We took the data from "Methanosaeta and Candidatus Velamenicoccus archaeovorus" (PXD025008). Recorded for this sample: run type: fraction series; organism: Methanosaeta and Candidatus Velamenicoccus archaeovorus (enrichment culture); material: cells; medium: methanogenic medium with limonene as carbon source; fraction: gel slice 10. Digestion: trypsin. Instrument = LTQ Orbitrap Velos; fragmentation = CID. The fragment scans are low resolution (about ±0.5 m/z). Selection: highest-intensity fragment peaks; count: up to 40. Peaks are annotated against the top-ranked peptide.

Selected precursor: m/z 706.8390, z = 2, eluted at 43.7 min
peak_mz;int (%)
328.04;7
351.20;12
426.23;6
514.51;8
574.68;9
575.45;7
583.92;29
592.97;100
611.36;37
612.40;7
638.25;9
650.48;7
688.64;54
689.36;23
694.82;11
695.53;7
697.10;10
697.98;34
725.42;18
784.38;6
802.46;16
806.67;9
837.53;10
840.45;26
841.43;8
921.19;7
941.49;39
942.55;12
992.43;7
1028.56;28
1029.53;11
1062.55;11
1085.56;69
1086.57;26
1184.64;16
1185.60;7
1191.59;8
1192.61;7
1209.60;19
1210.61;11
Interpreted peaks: 351.20 = y3, 514.51 = y4 or y9++, 583.92 = y11-H2O++, 592.97 = y11++, 611.36 = y5, 612.40 = y5 isotope, 650.48 = y12++, 697.98 = precursor-H2O++, 725.42 = y6, 784.38 = b8-H2O, 802.46 = b8, 840.45 = y7, 841.43 = y7 isotope, 941.49 = y8, 942.55 = y8 isotope, 1028.56 = y9, 1029.53 = y9 isotope, 1062.55 = b10, 1085.56 = y10, 1086.57 = y10 isotope, 1184.64 = y11, 1185.60 = y11 isotope, 1191.59 = b11-H2O, 1209.60 = b11, 1210.61 = b11 isotope
Candidates, best first:
- IDVGSTDNPYFGK (very strong)
Calculated mass: 1411.6620 Da | Share of listed intensity explained: 76% | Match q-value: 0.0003 | Precursor neutral mass: 1411.663 Da